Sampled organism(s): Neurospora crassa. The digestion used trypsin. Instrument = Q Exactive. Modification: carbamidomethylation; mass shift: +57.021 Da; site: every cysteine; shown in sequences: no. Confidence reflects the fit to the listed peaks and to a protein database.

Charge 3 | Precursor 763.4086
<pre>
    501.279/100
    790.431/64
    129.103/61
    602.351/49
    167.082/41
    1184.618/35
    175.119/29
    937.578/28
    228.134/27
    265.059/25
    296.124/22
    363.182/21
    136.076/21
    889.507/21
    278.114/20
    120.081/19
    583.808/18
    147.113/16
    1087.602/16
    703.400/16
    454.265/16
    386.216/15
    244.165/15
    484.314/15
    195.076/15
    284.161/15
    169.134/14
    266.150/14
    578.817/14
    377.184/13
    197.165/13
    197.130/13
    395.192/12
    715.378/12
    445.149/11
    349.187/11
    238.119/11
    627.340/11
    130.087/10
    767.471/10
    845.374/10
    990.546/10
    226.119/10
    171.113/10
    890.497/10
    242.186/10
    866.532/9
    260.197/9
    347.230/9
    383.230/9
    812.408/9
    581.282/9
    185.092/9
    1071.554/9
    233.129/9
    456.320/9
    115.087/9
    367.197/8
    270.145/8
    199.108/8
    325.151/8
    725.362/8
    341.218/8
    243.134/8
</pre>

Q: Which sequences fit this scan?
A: KIELPVSVAPS(+79.97)PTVSTPSASIK
ID confidence: 0.99

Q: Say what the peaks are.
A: [(129.103, "y1-H2O"), (130.087, "y1-NH3"), (147.113, "y1"), (242.186, "b2"), (260.197, "y2"), (266.150, "int PVS-H2O"), (284.161, "int PVS"), (347.230, "y3"), (383.230, "int PVSV"), (454.265, "int PVSVA"), (456.320, "a4"), (484.314, "b4"), (578.817, "y12-H3PO4 2+"), (602.351, "y6"), (627.340, "y13-H3PO4 2+"), (703.400, "y7"), (767.471, "b7"), (790.431, "y8"), (866.532, "b8"), (889.507, "y9"), (937.578, "b9"), (990.546, "y10"), (1071.554, "b21 2+"), (1087.602, "y11")]

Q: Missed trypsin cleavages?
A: The peptide has 1, after K1.

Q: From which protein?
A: Exocyst complex component Sec3 (NCU09869, V5IM27), residues 466 to 487.